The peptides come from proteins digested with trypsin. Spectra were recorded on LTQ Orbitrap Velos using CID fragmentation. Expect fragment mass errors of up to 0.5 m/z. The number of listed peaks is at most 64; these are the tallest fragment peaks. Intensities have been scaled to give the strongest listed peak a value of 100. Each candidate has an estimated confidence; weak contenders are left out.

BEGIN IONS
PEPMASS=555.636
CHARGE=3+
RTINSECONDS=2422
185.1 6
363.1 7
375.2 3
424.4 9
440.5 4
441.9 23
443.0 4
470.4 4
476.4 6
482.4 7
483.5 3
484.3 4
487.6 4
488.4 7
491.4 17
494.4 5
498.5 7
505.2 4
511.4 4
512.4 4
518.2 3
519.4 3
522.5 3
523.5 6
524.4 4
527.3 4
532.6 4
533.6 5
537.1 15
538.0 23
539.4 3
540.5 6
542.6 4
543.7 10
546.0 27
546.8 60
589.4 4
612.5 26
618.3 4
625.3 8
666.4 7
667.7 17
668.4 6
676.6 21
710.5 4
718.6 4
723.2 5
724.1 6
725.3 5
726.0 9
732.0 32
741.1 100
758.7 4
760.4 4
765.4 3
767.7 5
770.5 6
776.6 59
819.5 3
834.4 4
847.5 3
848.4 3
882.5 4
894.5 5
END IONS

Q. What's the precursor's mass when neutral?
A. Using (m/z − 1.00728) × 3, the mass is 1663.886 Da.

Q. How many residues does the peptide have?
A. 15 residues.

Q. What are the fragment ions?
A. y3 +NNK at 375.2 | y5 +HI at 625.3 | y8 +GTV at 882.5 | y8^2 at 441.9 | y9^2 +V at 491.4 | y11^2 +LE at 612.5 | y12^2 +Q at 676.6 | y13^2 +E at 741.1 | y14^2 +A at 776.6 | b2 +IA at 185.1 | y10-H2O^2 at 546.8 | y13-H2O^2 at 732.0 | b5-H2O at 537.1

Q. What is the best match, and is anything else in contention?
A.
* IAEQLEVGTVHINNK, confident, 99%

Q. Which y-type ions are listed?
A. y3, y5, y8, y9, y11, y12, y13 and y14.